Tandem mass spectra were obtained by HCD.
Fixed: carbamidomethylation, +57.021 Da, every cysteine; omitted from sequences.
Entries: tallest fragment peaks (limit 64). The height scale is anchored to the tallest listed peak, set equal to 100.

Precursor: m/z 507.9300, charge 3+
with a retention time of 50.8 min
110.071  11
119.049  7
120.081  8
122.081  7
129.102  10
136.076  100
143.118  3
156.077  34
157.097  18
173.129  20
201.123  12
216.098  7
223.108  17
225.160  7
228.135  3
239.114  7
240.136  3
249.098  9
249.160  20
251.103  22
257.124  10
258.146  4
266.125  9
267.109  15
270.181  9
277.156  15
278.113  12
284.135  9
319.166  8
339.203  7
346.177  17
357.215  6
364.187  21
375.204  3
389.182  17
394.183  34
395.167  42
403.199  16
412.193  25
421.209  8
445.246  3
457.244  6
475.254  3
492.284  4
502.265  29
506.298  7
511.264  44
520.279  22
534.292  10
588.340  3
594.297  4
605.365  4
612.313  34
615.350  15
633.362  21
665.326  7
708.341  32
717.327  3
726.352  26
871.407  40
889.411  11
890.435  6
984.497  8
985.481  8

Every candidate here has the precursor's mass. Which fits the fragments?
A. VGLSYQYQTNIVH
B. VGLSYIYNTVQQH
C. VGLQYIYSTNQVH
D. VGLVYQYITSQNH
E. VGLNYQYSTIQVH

Candidate B. How many b and y ions match? 5 for A, 12 for B, 3 for C, 3 for D and 3 for E.

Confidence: 99%
Peak labels: 110.071 immonium H | 129.102 a(2) | 136.076 immonium Y | 156.077 y(1) | 157.097 b(2) | 173.129 int(LS-CO) | 201.123 int(LS) | 216.098 int(NT) | 223.108 int(SY-CO) | 228.135 int(VQ) | 240.136 int(GLS-H2O) | 249.160 int(YI-CO) | 251.103 int(SY) | 257.124 int(QQ) | 258.146 int(GLS) | 266.125 y(2)-H2O | 267.109 y(2)-NH3 | 270.181 b(3) | 277.156 int(YI) | 278.113 int(YN) | 284.135 y(2) | 339.203 b(4)-H2O | 346.177 int(LSY-H2O) | 357.215 b(4) | 364.187 int(LSY) | 394.183 y(3)-H2O | 395.167 y(3)-NH3 | 412.193 y(3) | 421.209 int(GLSY) | 457.244 int(TVQQ) | 492.284 a(5) | 502.265 b(5)-H2O | 511.264 y(4) | 520.279 b(5) | 594.297 y(5)-H2O | 605.365 a(6) | 612.313 y(5) | 615.350 b(6)-H2O | 633.362 b(6) | 708.341 y(6)-H2O | 726.352 y(6) | 871.407 y(7)-H2O | 889.411 y(7) | 984.497 y(8)-H2O | 985.481 y(8)-NH3